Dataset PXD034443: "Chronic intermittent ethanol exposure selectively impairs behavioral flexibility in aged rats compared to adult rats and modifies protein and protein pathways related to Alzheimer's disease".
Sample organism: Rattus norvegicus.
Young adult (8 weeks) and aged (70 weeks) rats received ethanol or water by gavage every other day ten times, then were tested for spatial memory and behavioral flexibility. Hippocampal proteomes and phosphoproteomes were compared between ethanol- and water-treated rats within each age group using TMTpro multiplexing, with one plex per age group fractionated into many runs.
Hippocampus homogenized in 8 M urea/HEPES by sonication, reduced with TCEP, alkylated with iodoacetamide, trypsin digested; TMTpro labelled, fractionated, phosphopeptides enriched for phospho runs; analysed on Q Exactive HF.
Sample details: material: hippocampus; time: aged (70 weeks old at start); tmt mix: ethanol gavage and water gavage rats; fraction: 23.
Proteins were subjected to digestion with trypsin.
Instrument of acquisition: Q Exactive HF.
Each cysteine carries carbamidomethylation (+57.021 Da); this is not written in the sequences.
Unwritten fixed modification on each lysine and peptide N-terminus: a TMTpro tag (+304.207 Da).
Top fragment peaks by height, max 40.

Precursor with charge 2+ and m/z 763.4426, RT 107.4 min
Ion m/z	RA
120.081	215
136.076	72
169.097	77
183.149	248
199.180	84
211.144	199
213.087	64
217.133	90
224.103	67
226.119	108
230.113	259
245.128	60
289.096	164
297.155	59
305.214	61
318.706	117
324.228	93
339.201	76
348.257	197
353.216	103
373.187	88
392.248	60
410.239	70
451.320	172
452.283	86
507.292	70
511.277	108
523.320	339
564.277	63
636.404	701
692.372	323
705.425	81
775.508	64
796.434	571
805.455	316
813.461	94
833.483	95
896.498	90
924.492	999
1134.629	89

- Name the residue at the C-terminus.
  It is phenylalanine (F).

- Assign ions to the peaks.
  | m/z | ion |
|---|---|
| 452.283 | b1 |
| 523.320 | b2 |
| 636.404 | b3 |
| 796.434 | b4 |
| 924.492 | b5 |
| 1134.629 | b7 |
| 896.498 | a5 |
| 183.149 | int PL-CO |
| 211.144 | int PL |
| 226.119 | int QP |
| 289.096 | int CQ |
| 324.228 | int PLL |
| 339.201 | int QPL |
| 120.081 | F immonium |
| 305.214 | cleaved tag |

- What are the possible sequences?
  FALCQPLLLF (prob. 0.99)

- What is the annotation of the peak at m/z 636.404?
  Ion b3 is the peak at m/z 636.404: the first 3 residues (FAL), charge 1+.

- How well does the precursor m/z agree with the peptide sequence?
  Theory gives m/z 763.4422; the error is then +0.5 ppm.

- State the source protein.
  TBC1 domain family member 24 (Tbc1d24, A0A0G2K5B0), residues 361 to 370.

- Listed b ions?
  b1, b2, b3, b4, b5 and b7.